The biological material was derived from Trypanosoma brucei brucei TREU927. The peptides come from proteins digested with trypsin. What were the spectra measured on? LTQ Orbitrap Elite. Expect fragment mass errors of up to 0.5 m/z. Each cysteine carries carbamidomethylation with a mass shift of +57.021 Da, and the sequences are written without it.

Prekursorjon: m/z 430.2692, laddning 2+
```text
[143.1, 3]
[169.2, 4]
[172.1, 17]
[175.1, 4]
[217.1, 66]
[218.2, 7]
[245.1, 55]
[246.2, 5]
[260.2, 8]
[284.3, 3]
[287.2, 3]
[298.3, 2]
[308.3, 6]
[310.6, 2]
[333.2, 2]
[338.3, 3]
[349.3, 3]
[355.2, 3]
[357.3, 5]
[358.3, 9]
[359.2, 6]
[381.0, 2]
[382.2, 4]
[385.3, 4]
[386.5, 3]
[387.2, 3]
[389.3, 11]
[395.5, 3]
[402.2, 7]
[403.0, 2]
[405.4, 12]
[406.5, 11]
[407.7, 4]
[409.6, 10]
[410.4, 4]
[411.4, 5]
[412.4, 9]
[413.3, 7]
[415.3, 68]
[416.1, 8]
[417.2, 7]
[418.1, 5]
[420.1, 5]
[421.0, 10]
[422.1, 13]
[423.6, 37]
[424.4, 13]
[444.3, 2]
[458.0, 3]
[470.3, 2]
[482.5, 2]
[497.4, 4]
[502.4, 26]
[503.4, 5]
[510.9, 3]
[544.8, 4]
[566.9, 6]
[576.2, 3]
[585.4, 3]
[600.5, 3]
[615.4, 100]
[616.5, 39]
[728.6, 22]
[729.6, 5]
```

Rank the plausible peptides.
MLLIELK
ID confidence: 0.98
Lower-ranked matches: nothing close

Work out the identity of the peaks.
a2 at 217.1; b2 at 245.1; y2 at 260.2; b3 at 358.3; y3 at 389.3; precursor-17^2+ at 422.1; y4 at 502.4; y4 M+1 at 503.4; b5 at 600.5; y5 at 615.4; y5 M+1 at 616.5; y6 at 728.6; y6 M+1 at 729.6

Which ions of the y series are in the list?
y2, y3, y4, y5 and y6.